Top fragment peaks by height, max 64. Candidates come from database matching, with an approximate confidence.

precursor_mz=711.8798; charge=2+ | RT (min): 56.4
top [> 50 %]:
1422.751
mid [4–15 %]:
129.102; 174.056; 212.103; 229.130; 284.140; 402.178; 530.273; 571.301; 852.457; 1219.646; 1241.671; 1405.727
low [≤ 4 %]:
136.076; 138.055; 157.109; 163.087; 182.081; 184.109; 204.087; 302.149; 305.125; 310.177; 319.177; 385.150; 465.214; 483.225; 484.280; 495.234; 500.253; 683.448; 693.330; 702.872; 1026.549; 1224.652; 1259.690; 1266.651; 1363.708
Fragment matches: 182.081 -> y1; 310.177 -> y2; 852.457 -> y7; 1266.651 -> y10; 571.301 -> b4; 1026.549 -> b8; 1241.671 -> b10; 1224.652 -> b10-NH3; 702.872 -> prec-H2O++; 1422.751 -> prec; 136.076 -> immonium Y
Proposed peptide: RWLDRLGESKY
Estimated confidence: 99%
Mods: none; Precursor mass error: +2.5 ppm; Matched intensity: 59%; Bond coverage: 5 of 10; From protein: Methionine aminopeptidase 2 (METAP2, P50579); Taxon: Homo sapiens

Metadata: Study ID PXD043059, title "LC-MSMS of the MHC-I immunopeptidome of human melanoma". Organism(s): Homo sapiens. Sample conditions: extract: MHC class I immunoprecipitated peptides. No protease digestion was performed before the peptides were measured. Instrument used: orbitrap.